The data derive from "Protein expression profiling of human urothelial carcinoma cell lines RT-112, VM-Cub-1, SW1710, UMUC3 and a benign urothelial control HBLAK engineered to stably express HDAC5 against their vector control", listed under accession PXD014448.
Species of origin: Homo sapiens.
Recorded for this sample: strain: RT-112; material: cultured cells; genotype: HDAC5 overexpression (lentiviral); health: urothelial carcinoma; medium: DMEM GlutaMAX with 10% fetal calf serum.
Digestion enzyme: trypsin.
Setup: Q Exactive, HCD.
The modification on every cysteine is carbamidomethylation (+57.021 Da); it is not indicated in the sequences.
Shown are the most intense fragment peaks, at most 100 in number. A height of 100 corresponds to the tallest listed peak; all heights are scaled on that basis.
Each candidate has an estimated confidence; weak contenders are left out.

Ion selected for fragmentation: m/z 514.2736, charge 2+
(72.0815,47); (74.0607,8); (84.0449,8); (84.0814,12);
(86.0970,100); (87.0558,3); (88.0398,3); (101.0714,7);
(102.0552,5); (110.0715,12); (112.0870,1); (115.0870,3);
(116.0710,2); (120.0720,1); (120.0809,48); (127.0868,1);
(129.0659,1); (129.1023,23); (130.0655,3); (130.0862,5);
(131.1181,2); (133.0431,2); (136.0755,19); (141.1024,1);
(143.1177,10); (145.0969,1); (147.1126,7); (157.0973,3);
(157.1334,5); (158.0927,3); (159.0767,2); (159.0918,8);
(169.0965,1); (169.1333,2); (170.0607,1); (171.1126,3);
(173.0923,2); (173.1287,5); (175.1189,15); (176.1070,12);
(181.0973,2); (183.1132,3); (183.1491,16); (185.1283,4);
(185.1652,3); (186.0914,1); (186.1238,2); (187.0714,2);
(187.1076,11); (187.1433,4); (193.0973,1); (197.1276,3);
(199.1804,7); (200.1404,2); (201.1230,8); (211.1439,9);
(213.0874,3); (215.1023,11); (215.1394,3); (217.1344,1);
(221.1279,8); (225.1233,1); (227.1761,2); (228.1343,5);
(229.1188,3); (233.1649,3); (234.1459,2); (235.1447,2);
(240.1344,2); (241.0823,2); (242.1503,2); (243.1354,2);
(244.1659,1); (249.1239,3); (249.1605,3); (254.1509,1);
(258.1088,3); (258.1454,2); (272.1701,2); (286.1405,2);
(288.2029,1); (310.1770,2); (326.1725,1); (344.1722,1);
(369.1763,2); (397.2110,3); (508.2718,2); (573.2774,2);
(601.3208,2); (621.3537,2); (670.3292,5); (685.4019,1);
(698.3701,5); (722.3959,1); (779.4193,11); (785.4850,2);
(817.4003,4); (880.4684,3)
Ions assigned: 86.0970 is immonium L/I, 120.0809 is immonium F, 175.1189 is y1, 779.4193 is y6, 159.0918 is immonium W, 221.1279 is a2, 74.0607 is immonium T, 158.0927 is y1-NH3, 249.1239 is b2, 880.4684 is y7, 508.2718 is y3, 621.3537 is y4, 112.0870 is immonium R-NH3, 344.1722 is y2-NH3, 722.3959 is y5
Peptide: FTGTLFWR 0.99
Calculated mass: 1026.5287 Da | Mass error: +3.8 ppm | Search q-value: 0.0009 | Protein: Phospholipid-transporting ATPase IC (ATP8B1, O43520) | Residues: 275-282 | Taxon: Homo sapiens | Precursor neutral mass: 1026.533 Da